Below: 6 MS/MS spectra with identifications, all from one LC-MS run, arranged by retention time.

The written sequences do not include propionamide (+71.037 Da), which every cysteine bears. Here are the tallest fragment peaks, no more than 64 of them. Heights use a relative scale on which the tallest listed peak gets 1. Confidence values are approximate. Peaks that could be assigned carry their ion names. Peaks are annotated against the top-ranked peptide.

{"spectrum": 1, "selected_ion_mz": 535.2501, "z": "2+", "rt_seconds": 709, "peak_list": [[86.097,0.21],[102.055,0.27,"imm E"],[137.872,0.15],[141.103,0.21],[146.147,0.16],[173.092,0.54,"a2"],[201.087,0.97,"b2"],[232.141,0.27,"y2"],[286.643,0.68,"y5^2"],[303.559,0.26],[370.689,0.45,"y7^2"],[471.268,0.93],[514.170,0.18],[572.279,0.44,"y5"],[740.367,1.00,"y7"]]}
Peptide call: AEEPAPQDGR 0.90
Elemental formula: C43H68N14O18
Explained intensity: 69%
Protein match: Serine/threonine-protein phosphatase 2A 56 kDa regulatory subunit (PPP2R5C, A0ABI0NVY9)

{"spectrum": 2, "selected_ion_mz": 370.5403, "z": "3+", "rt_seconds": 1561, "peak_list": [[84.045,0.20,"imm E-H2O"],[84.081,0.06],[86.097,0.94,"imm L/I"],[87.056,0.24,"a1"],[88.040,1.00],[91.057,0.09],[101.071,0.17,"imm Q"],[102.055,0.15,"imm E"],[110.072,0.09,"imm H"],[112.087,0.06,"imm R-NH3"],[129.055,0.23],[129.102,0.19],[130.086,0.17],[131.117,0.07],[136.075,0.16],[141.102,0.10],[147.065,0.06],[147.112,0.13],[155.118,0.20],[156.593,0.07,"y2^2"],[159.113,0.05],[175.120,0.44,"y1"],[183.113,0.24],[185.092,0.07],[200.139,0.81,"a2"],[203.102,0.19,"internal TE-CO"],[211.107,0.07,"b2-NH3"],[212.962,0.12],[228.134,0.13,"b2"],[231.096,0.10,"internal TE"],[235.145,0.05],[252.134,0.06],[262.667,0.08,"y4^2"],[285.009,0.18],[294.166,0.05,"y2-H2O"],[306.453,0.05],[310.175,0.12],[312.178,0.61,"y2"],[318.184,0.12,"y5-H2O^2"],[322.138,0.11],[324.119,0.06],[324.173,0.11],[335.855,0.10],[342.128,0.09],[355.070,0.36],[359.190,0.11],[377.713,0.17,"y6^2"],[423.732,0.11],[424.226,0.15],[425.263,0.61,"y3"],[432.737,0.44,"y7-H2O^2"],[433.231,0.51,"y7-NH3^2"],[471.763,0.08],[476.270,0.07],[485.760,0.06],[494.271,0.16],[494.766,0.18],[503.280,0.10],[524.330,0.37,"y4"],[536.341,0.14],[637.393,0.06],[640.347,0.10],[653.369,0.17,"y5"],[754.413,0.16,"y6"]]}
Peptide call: NLQTEVIHR 0.99
Elemental formula: C47H80N16O15
Explained intensity: 55%
Protein match: Peroxisomal acyl-coenzyme A oxidase 1 (ACOX1, Q3SZP5)

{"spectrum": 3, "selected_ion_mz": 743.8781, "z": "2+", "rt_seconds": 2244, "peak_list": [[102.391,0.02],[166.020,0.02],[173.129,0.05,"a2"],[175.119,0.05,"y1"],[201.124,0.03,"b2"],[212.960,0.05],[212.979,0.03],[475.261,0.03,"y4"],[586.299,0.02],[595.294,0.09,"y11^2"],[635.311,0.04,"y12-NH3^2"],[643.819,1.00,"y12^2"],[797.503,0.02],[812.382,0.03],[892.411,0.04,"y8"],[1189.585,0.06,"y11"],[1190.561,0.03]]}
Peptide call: SIPPSLTSNDNSVR 0.90
Elemental formula: C61H103N19O24
Explained intensity: 86%
Protein match: Cubilin (CUBN, F1MKV7)

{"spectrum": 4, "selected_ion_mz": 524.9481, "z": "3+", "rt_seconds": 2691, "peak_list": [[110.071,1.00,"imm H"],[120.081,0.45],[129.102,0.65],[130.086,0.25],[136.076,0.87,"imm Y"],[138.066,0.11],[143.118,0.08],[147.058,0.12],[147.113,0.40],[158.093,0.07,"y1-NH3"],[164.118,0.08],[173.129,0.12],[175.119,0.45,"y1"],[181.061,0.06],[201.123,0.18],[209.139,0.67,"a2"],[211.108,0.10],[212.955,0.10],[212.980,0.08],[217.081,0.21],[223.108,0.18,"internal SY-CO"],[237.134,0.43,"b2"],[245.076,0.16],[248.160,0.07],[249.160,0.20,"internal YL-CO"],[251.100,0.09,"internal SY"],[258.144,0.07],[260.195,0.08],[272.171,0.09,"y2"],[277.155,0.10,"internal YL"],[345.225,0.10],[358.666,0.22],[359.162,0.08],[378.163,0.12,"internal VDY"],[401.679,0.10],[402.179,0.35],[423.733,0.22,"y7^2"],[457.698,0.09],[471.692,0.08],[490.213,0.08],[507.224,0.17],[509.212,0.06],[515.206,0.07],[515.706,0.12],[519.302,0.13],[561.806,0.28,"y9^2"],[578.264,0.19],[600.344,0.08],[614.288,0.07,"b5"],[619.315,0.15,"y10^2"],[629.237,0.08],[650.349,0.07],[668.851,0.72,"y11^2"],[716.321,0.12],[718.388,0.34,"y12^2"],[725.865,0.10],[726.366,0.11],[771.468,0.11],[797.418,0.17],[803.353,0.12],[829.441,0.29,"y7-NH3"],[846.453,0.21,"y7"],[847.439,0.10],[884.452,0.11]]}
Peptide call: HVVDYLPSYARPR 0.99
Elemental formula: C72H109N21O19
Explained intensity: 51%
Protein match: long-chain-fatty-acid--CoA ligase (SLC27A2, F1MQP2)

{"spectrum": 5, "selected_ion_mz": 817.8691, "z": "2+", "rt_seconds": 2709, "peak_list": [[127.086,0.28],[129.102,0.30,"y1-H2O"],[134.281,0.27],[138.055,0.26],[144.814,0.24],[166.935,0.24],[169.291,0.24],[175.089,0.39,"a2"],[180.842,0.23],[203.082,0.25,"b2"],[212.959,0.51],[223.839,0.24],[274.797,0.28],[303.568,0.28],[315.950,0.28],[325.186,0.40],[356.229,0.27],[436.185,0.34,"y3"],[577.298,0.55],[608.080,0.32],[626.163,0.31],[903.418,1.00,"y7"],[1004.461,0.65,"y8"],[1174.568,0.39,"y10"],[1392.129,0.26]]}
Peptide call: AMEEGLTPQEICDK 0.90
Elemental formula: C67H111N17O26S2
Explained intensity: 38%
Protein match: Methionine--tRNA ligase, cytoplasmic (MARS1, Q2T9L8)

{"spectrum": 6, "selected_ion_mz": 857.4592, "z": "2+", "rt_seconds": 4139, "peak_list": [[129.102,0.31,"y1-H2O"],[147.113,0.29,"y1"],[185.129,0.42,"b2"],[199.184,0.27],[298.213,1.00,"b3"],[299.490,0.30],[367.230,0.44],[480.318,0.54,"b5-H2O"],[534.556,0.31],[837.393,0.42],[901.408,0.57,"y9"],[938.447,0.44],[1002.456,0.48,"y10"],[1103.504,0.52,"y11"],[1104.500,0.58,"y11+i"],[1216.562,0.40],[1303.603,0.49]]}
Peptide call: LAILSLTTGGTASM[Oxidation]FSK 0.90
Elemental formula: C75H128N18O25S
Explained intensity: 61%
Protein match: Ribosyldihydronicotinamide dehydrogenase [quinone] (NQO2, Q3SZT2)

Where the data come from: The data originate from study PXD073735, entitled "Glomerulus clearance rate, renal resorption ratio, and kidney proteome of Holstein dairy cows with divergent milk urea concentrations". In terms of species, the sample is from Bos taurus. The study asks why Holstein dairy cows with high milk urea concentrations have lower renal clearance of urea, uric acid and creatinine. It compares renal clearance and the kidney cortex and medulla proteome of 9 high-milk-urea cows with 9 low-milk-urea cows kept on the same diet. Recorded for this sample: strain: German Holstein; material: kidney cortex and medulla; medium: total mixed ration, 15% crude protein. Cleaved with trypsin. These spectra were measured on Q Exactive HF.